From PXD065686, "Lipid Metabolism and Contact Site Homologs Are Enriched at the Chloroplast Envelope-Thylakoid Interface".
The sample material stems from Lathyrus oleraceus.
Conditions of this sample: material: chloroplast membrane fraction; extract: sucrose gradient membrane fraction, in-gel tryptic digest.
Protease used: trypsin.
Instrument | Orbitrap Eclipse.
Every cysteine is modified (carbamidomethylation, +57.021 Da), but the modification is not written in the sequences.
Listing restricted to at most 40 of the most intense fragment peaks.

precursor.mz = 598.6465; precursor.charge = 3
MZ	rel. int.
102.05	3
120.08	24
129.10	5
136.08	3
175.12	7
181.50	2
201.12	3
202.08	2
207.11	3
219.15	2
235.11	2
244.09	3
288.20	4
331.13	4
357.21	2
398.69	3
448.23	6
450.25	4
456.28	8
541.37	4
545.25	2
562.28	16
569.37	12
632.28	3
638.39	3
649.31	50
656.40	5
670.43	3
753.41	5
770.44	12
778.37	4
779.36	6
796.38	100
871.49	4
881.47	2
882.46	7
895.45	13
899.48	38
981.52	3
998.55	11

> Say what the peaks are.
175.12 → y1
288.20 → y2
448.23 → y3
562.28 → y4
649.31 → y5
796.38 → y6
398.69 → y6++
895.45 → y7
357.21 → b3
456.28 → b4
569.37 → b5
656.40 → b6
770.44 → b7
899.48 → b8
450.25 → b8++
998.55 → b9
545.25 → y4-NH3
632.28 → y5-NH3
778.37 → y6-H2O
779.36 → y6-NH3
638.39 → b6-H2O
753.41 → b7-NH3
881.47 → b8-H2O
882.46 → b8-NH3
981.52 → b9-NH3
541.37 → a5
871.49 → a8
201.12 → IS internal
202.08 → SN internal
207.11 → FS-CO internal
235.11 → FS internal
244.09 → NE internal
331.13 → SNE internal
102.05 → immonium E
120.08 → immonium F

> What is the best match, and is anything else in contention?
KLDVISNEVFSNCLR [0.99]

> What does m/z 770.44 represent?
m/z 770.44, ion b7, the first 7 residues (KLDVISN), charge 1+.

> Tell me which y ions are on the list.
y1, y2, y3, y4, y5, y6 and y7.

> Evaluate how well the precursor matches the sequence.
The m/z should be 598.6453 in theory, so the error is +1.9 ppm.

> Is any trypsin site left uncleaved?
The peptide has 1, after K1.